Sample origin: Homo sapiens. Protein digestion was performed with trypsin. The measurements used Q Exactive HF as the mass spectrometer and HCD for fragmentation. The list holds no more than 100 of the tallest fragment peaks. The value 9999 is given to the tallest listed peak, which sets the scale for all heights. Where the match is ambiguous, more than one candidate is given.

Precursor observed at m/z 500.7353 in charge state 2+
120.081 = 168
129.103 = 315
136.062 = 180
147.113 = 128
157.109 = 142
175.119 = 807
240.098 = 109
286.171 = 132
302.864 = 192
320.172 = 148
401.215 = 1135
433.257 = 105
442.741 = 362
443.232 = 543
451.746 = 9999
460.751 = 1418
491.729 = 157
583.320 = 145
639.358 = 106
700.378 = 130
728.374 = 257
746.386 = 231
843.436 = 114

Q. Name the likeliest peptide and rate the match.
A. RYLS[Phospho]PER
P(correct): 0.99

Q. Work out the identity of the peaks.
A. y(1)-H2O at 157.109 | y(1) at 175.119 | b(2) at 320.172 | y(3) at 401.215 | b(3) at 433.257 | precursor-H3PO4++ at 451.746 | precursor-H2O++ at 491.729 | y(5)-H3PO4 at 583.320 | b(6)-H3PO4 at 728.374 | y(6)-H3PO4 at 746.386

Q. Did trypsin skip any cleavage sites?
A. 1 found, after R1.

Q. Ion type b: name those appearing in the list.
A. b2 and b3.